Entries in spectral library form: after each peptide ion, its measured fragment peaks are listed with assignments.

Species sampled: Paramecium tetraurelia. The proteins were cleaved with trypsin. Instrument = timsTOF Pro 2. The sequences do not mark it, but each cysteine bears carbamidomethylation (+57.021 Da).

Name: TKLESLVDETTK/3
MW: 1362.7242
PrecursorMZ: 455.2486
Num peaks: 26
120.035 9
120.080 31
129.102 45 y1-18
130.086 11 y1-17
136.075 36
145.191 9
147.112 20 y1
161.679 8
197.084 11
248.159 18 y2
340.126 8
349.204 13 y3
356.852 11
374.855 13
392.862 11
394.857 12
472.830 12
478.245 12 y4
526.938 11
559.305 26 b5
575.264 15 y5-18
593.275 100 y5
692.345 21 y6
778.553 22
963.618 16
1055.367 16
Match probability: 0.99

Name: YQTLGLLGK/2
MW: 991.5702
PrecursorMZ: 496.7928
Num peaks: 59
70.066 4
71.086 3
84.045 3 Q-17 immonium
84.081 4 K-17 immonium
85.102 3
86.097 15 L/I immonium
91.055 1
97.482 1
101.071 3 Q immonium
111.044 3
119.049 3
120.081 9
129.054 5
129.102 7 y1-18
130.086 4 y1-17
133.043 1
136.076 100 Y immonium
143.155 4
147.044 8
147.113 6 y1
171.112 1 int(LG)
175.119 1
177.101 4
181.062 1
181.097 36
185.092 1
186.123 2 y2-18
187.144 5 int(TL-28)
204.134 14 y2
215.139 3 int(TL)
230.111 1 int(QT)
258.075 5
264.134 1 a2
272.160 7 int(TLG)
275.102 11 b2-17
284.197 3 int(LGL)
292.129 20 b2
317.217 16 y3
357.249 6
367.232 4
383.190 4
385.245 8 int(TLGL)
392.169 2
424.251 1
430.302 2 y4
449.192 4
470.332 1
478.267 2
487.323 16 y5
600.405 10 y6
612.252 6
642.299 1
701.455 47 y7
716.448 2
779.597 2
785.343 3
811.495 3 y8-18
812.489 14 y8-17
829.512 2 y8
Match probability: 0.99

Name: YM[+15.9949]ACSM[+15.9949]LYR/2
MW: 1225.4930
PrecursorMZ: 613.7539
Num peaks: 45
86.097 5 L/I immonium
87.056 27
88.560 4
97.482 13
123.008 4
127.050 5
129.102 6
130.086 5
136.038 4
136.075 69 Y immonium
145.061 7
147.112 6
158.092 8 y1-17
173.055 8
175.118 6 y1
186.086 5
219.112 14
230.080 100
233.590 4
247.107 27 b2-64
269.087 5
287.099 16
295.103 5
311.105 30 b2
318.143 5 b3-64
330.136 6
338.183 8 y2
340.122 4
358.135 8
374.238 16
382.140 5 b3
475.286 24
580.031 6
621.330 12 y5-64
638.345 9
685.328 9 y5
739.393 72
781.362 11 y6-64
845.361 36 y6
850.431 9
852.399 98 y7-64
868.440 58
916.395 95 y7
939.473 16
1206.936 7
Match probability: 0.99